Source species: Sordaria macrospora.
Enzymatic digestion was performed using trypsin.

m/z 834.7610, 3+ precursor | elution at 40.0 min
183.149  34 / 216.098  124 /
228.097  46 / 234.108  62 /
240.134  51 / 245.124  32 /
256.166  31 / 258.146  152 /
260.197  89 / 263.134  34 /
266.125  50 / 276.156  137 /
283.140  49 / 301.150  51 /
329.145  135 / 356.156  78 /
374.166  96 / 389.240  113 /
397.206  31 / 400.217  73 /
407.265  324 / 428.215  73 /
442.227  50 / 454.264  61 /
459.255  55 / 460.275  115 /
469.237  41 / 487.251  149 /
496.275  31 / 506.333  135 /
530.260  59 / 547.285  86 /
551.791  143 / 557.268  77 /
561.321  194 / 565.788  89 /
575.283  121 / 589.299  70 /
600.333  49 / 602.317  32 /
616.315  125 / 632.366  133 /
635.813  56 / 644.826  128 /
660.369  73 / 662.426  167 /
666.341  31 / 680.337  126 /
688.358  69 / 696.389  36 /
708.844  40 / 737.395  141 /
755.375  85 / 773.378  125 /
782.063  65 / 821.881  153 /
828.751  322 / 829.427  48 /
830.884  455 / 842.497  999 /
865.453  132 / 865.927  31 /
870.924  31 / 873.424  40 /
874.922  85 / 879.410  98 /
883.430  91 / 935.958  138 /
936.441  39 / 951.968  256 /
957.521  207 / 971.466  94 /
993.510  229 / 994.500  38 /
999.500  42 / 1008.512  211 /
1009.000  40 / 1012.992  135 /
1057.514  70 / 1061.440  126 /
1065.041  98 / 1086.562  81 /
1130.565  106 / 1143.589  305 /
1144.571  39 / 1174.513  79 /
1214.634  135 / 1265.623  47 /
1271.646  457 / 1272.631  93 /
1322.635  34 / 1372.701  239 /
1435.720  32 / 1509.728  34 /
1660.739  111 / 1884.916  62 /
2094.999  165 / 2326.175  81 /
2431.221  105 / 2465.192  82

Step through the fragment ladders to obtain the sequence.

The precursor has m/z 834.7610 and charge 3+, which gives a neutral mass of 2501.261 Da.

y series from the C-terminal end, starting value H2O + H+ (19.018):
y2 276.156: +257.138 = a gap, perhaps E + K, or R + T
y3 389.240: +113.084 = L/I
y4 460.275: +71.035 = A
y5 561.321: +101.046 = T
y6 632.366: +71.045 = A
y8 842.497: +210.131 = a gap, perhaps L/I + P
y9 957.521: +115.024 = D
y10 1086.562: +129.041 = E
y11 1143.589: +57.027 = G
y12 1214.634: +71.045 = A
y13 1271.646: +57.012 = G
y14 1372.701: +101.055 = T
y(n) 2431.221: +1058.520 = an unassigned stretch
Gap between the last y ion and the whole peptide (MH+): 71.05 = A

The b series goes from the N-terminus, and its starting value is a proton (1.007):
b(n) 374.166: +373.159 = an unassigned stretch
b(n) 487.251: +113.085 = L/I
b(n) 600.333: +113.082 = L/I
b(n) 737.395: +137.062 = H
b(n) 865.453: +128.058 = Q
b(n) 993.510: +128.057 = Q
b(n) 1130.565: +137.055 = H

b 374.166 plus y 2431.221 differs from the neutral mass plus two protons by 302.11 = an unassigned stretch

Result: A{302.11}LLHQQHTGAGED{210.131}ATAL{257.138}, incomplete where a mass is shown. L = Leu or Ile.

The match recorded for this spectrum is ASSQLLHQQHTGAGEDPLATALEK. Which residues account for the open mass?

SSQ weighs 302.123, for the gap of 302.11.
PL weighs 210.137, for the gap of 210.131.
EK weighs 257.138, for the gap of 257.138.
Calculated mass 2501.251 Da; observed 2501.261 Da.

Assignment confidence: almost certain, 99%
Fragment assignments:
216.098,int(SQ)
228.097,b3-H2O
258.146,y2-H2O
266.125,int(HQ)
276.156,y2
356.156,b4-H2O
374.166,b4
389.240,y3
397.206,int(DPLA)
454.264,int(PLATA)
459.255,a5
460.275,y4
469.237,b5-H2O
487.251,b5
557.268,b10-NH3++
561.321,y5
565.788,b10++
600.333,b6
616.315,b11++
632.366,y6
635.813,b12-H2O++
644.826,b12++
680.337,b13++
708.844,b14++
737.395,b7
755.375,y15++
773.378,b15++
782.063,y22+++
821.881,b16-H2O++
828.751,precursor-H2O+++
830.884,b16++
842.497,y8
865.453,b8
874.922,y17-NH3++
879.410,b17++
883.430,y17++
935.958,b18++
951.968,y18++
957.521,y9
971.466,b19++
993.510,b9
999.500,y19-H2O++
1008.512,y19++
1012.992,b20-H2O++
1057.514,b21++
1065.041,y20++
1086.562,y10
1130.565,b10
1143.589,y11
1214.634,y12
1271.646,y13
1372.701,y14
1509.728,y15
1660.739,b16
1884.916,y18-H2O
2326.175,y22-H2O
2431.221,y23